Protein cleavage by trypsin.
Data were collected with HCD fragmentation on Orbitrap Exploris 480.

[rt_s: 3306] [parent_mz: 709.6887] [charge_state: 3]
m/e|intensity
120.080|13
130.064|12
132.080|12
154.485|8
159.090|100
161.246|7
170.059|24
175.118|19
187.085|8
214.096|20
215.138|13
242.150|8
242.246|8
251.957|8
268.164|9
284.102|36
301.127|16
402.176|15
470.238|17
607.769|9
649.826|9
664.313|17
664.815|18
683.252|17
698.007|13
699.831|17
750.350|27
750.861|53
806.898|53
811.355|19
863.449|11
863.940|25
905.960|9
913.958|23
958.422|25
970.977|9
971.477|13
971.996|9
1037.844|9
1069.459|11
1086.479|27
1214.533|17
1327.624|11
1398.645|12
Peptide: WNTLLTALQQFKDDYDR
Estimated confidence: secure, 99%
Modifications: none | Chemical formula: C96H143N25O30 | Calculated mass: 2126.0433 Da | Precursor error: +0.5 ppm | Neutral mass: 2126.044 Da | Order not shown by the fragments: D13-D16
What each peak is: immonium W at 159.090, y13++ at 806.898, b2-NH3 at 284.102, y12++ at 750.350, y8 at 1086.479, y7 at 958.422, y15++ at 913.958, y6 at 811.355, y1 at 175.118, y10++ M+1 at 664.815, y9 at 1214.533, y5 at 683.252, y10++ at 664.313, y11++ at 699.831, b2 at 301.127, b3 at 402.176, internal TL at 215.138, immonium F at 120.080, y16++ M+1 at 971.477, y11 at 1398.645, y10 at 1327.624, y14++ at 863.449, y8-NH3 at 1069.459, y16++ at 970.977, y9++ at 607.769, internal LQ at 242.150